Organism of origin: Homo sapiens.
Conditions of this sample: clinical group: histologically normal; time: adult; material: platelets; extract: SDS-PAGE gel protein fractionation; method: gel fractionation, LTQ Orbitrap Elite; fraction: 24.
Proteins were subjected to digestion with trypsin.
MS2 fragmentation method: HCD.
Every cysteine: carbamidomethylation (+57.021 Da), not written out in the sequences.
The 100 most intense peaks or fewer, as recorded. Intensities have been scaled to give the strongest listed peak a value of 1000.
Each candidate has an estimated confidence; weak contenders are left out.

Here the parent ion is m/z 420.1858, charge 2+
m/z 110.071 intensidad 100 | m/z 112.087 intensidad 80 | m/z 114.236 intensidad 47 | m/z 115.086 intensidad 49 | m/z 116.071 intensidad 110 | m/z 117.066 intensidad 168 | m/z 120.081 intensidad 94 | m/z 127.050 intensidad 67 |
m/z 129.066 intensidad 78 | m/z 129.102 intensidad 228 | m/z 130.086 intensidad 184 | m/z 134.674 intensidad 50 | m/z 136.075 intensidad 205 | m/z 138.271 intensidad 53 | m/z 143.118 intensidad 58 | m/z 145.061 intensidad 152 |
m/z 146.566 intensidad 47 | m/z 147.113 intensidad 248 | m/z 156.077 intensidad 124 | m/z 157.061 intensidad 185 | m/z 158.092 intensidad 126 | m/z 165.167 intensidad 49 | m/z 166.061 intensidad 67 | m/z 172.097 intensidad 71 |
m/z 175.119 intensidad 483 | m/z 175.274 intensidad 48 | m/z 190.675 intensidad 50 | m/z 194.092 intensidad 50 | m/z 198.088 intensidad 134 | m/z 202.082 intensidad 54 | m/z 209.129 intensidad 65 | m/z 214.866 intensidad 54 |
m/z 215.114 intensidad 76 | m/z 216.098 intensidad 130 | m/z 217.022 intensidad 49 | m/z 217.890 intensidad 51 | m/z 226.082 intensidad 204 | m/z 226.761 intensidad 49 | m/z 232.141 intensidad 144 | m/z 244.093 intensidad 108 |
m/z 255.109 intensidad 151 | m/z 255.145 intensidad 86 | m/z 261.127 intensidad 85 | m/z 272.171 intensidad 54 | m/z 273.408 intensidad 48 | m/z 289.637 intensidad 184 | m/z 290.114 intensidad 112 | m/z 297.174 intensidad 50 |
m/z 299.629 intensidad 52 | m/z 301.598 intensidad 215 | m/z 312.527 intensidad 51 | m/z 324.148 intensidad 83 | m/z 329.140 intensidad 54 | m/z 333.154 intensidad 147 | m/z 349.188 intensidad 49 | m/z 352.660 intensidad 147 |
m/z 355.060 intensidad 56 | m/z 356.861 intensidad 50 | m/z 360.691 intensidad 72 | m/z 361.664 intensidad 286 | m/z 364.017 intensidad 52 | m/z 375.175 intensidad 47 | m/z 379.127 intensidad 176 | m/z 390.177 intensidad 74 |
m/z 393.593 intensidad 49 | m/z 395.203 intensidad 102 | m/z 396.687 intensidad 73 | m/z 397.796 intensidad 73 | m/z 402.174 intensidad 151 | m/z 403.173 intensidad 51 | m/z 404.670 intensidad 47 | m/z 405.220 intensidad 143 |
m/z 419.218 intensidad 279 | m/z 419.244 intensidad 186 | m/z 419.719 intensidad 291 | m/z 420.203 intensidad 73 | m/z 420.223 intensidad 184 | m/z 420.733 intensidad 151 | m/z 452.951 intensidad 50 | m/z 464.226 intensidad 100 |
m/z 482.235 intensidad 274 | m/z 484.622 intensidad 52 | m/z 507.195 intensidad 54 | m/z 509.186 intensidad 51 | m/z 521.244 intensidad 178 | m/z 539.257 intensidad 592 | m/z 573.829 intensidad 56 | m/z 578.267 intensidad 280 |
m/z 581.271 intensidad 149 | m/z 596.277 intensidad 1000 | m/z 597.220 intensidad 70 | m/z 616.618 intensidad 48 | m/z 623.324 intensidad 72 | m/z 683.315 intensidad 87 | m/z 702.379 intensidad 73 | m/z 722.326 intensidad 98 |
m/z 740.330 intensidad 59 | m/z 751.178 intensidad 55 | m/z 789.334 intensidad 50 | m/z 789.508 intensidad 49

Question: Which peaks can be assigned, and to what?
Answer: 175.119 (y(1) +R); 232.141 (y(2) +G); 395.203 (y(3) +Y); 482.235 (y(4) +S); 539.257 (y(5) +G); 596.277 (y(6) +G); 683.315 (y(7) +S); 740.330 (y(8) +G); 157.061 (b(2) +[Acetyl]-GG); 244.093 (b(3) +S); 158.092 (y(1)-NH3); 215.114 (y(2)-NH3); 464.226 (y(4)-H2O); 521.244 (y(5)-H2O); 261.127 (y(5)-H2O(2+)); 578.267 (y(6)-H2O); 289.637 (y(6)-H2O(2+)); 333.154 (y(7)-H2O(2+)); 722.326 (y(8)-H2O); 361.664 (y(8)-H2O(2+)); 226.082 (b(3)-H2O); 129.066 (a(2)); 216.098 (a(3)); 117.066 (int. GS-CO); 127.050 (int. GS-H2O); 145.061 (int. GS); 202.082 (int. GSG); 112.087 (R-NH3 immonium); 136.075 (Y immonium)

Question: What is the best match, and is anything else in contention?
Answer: [Acetyl]-GGSGGSYGR
Estimated confidence: 0.99
Lower-ranked matches: none in contention